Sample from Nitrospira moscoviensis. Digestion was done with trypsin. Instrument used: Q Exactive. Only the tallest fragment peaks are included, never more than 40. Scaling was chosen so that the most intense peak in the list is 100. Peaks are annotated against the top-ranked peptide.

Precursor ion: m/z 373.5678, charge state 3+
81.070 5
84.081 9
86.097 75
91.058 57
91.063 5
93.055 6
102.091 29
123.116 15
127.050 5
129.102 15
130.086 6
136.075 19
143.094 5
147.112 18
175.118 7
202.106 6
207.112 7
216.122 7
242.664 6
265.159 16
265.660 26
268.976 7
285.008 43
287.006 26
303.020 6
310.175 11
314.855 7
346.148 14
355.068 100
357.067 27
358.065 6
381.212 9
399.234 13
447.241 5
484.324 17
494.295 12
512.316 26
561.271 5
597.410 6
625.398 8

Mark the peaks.
147.112: y1 +K, 310.175: y2 +Y, 381.212: y3 +A, 494.295: y4 +L, 399.234: b3 +IRE, 512.316: b4 +L, 625.398: b5 +I, 129.102: y1-H2O, 130.086: y1-NH3, 484.324: a4, 597.410: a5, 84.081: K-NH3 immonium, 86.097: L/I immonium, 136.075: Y immonium

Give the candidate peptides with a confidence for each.
IRELILAYK - firm, 99%

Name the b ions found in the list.
b3, b4 and b5.

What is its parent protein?
Penicillin-binding protein 1A (mrcA, A0A0K2GID9), residues 159 to 167.

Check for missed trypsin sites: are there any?
Yes: after R2 (1 in all).

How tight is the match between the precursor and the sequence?
The calculated m/z is 373.5693, so the error is -3.9 ppm.